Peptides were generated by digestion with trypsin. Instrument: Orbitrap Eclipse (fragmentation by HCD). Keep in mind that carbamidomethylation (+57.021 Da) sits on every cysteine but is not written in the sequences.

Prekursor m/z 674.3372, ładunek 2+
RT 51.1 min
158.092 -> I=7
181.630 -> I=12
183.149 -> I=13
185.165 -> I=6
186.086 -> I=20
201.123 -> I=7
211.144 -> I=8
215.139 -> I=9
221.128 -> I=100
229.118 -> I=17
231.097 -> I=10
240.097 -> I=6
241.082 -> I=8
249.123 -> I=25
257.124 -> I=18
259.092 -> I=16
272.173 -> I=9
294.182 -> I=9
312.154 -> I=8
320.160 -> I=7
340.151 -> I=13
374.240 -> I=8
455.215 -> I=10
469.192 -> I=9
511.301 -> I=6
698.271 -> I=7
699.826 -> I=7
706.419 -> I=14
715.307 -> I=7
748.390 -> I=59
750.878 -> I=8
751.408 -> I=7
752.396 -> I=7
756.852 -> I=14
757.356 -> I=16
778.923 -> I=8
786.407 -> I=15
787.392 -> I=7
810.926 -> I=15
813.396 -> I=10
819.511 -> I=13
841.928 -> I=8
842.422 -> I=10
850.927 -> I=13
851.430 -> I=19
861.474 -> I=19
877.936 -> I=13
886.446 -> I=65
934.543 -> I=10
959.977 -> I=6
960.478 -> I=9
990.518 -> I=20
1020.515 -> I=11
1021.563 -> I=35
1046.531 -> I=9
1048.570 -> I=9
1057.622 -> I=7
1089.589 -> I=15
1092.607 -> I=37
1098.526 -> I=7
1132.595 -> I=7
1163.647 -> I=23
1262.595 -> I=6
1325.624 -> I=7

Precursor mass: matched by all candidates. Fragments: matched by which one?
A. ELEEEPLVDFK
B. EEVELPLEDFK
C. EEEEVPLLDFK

Answer B: EEVELPLEDFK.

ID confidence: 0.99
Annotation:
- a2, 231.097
- b2-H2O, 241.082
- b2, 259.092
- y2, 294.182
- b3-H2O, 340.151
- b4-H2O, 469.192
- y6, 748.390
- y7, 861.474
- y8, 990.518
- y9, 1089.589